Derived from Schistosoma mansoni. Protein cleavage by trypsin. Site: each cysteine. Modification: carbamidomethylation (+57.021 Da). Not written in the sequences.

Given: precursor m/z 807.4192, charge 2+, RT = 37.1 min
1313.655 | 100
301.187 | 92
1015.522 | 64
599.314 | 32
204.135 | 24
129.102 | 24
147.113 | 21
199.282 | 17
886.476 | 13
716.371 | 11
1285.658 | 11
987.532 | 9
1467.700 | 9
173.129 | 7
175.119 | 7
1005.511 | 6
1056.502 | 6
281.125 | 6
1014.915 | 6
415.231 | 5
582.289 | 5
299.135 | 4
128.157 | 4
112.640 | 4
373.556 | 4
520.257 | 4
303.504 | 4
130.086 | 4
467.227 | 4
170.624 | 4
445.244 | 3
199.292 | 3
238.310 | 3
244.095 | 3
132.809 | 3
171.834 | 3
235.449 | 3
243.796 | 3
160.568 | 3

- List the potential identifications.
  * SPFRVEVAEPSNPGK | 99%

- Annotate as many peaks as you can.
  1313.66 b12
301.19 y3
1015.52 b9
599.31 y6
204.14 y2
129.10 y1-H2O
147.11 y1
886.48 b8
716.37 b6
1285.66 a12
987.53 a9
281.13 int. PSN-H2O
415.23 y4
582.29 y6-NH3
299.14 int. PSN
130.09 y1-NH3

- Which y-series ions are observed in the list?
  y1, y2, y3, y4 and y6.

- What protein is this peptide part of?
  Filamin (A0A5K4E8T7), residues 915 to 929 (other genes whose proteins hold it: 4).

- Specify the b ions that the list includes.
  b6, b8, b9 and b12.